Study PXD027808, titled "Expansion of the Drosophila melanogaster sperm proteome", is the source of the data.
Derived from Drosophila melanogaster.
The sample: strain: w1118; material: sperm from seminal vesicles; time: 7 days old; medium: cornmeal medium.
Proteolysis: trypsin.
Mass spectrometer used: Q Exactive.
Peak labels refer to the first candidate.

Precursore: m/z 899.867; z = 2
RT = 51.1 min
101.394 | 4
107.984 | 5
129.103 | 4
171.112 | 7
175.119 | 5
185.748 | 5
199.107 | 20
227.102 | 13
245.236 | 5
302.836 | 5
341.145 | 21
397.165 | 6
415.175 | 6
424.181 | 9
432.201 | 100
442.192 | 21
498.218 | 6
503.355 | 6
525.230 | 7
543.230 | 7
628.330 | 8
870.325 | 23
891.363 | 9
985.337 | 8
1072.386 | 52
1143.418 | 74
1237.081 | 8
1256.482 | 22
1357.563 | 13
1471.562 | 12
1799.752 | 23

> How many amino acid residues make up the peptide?
Residue count: 15.

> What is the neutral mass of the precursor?
The m/z less the proton mass (1.00728), all multiplied by 2, is 1797.719 Da.

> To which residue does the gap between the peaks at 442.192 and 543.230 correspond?
The gap comes to 101.038. The residue that fits is threonine (T), residue mass 101.048.

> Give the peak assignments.
432.201  y3
1143.418  y9
1072.386  y8
870.325  y6
1256.482  y10
341.145  int. PEN
442.192  b4
199.107  b2
227.102  int. PE
1357.563  y11
891.363  parent-NH3++
424.181  b4-H2O
985.337  y7
525.230  b5-H2O
171.112  a2
543.230  b5
415.175  y3-NH3
175.119  y1

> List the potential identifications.
TPENTLASDYC[Carbamidomethyl]DPC[Carbamidomethyl]R 90%

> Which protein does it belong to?
AT13486p (CG4286, Q7K045), residues 111 to 125; number of other genes with the same peptide: 1.